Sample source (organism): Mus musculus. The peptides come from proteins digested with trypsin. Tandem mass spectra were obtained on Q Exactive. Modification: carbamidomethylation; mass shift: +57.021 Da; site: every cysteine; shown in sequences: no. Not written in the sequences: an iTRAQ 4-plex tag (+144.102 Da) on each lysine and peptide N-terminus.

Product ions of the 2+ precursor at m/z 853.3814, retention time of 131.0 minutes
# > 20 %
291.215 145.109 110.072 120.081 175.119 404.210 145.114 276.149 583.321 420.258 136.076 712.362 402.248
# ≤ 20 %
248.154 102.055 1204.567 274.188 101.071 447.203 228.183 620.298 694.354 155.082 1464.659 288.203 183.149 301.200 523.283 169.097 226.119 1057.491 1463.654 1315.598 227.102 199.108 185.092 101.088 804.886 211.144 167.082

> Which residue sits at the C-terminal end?
The residue is lysine (K).

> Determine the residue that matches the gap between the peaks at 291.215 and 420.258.
The two peaks differ by 129.043; this matches glutamate (E), residue mass 129.043.

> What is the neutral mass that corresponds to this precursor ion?
Subtract 1.00728 from the m/z and multiply the result by 2: 1704.748 Da.

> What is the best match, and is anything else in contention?
MQFS[Phospho]FEEYEK [probable]

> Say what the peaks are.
{"y1": 291.215, "intact tag": 145.109, "imm. F": 120.081, "b2": 404.210, "b1": 276.149, "y3": 583.321, "y2": 420.258, "imm. Y": 136.076, "y4": 712.362, "y2-H2O": 402.248, "a1": 248.154, "imm. E": 102.055, "y8-H3PO4": 1204.567, "y1-NH3": 274.188, "imm. Q": 101.071, "b4-H3PO4": 620.298, "y4-H2O": 694.354, "a3": 523.283, "y7-H3PO4": 1057.491}

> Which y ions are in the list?
y1, y2, y3 and y4.

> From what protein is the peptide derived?
IQ motif and SEC7 domain-containing protein 2 (Iqsec2, Q5DU25), residues 380 to 389.

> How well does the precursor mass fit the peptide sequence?
The deviation from the calculated m/z of 853.3748 is +7.8 ppm.

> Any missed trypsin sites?
None.